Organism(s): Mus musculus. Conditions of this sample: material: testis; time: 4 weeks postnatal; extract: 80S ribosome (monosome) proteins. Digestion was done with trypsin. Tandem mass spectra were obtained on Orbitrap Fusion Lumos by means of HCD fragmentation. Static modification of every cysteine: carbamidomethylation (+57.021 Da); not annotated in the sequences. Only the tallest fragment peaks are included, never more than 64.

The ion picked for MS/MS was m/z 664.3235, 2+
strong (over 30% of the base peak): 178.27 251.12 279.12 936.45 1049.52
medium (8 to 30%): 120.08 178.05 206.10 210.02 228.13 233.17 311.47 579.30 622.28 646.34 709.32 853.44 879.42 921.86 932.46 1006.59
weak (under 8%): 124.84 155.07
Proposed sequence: MFIGGLSQEMSK
Probability: 90%
Modified residues: none | Theoretical neutral mass: 1326.6312 Da | Mass error: +0.9 ppm | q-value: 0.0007 | From protein: RNA binding motif 31, Y-linked (Rbm31y, Q9D3U4) | Position in protein: 35-46 | Observed mass: 1326.632 Da
Fragment assignments: 120.08 = immonium F, 228.13 = int(IGG), 251.12 = a2, 279.12 = b2, 622.28 = y5, 709.32 = y6, 879.42 = y8, 936.45 = y9, 1049.52 = y10